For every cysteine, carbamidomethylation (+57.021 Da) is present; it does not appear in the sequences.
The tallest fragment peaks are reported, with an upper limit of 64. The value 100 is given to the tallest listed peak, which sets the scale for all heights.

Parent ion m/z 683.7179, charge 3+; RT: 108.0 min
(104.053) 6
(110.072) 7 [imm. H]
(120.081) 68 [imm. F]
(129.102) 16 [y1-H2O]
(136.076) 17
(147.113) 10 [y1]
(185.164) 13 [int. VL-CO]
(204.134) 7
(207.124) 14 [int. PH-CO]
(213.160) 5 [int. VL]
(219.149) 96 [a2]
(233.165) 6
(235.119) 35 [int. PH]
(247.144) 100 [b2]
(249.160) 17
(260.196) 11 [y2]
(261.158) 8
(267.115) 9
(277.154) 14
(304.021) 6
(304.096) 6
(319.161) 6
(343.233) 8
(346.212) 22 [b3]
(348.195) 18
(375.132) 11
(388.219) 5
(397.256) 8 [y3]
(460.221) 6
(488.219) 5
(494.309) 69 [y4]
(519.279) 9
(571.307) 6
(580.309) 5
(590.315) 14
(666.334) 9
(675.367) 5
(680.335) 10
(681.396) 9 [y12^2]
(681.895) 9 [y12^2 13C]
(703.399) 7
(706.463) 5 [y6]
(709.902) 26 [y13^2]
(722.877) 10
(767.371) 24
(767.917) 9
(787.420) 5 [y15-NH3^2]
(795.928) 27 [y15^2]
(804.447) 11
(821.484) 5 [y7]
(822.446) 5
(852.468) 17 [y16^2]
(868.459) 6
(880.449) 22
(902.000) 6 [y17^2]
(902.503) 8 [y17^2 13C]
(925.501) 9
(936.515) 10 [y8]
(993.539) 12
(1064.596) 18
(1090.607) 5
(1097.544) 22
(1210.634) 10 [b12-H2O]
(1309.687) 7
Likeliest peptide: VFVLGN(deam)GPSLKDDVIPHIK, 0.98
Modified residues: deamidation on N6 | Molecular formula: C95H153N23O27 | Monoisotopic mass: 2048.1306 Da | Mass error: +0.6 ppm | Share of listed intensity explained: 62% | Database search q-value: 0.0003 | Neutral mass: 2048.132 Da

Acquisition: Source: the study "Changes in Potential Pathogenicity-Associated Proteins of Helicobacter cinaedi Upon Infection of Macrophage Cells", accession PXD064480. Biological source: Helicobacter cinaedi CCUG 18818 = ATCC BAA-847. Conditions of this sample: strain: ATCC BAA-847. Peptides were produced with trypsin as the protease. The experiment used Q Exactive HF as its mass spectrometer.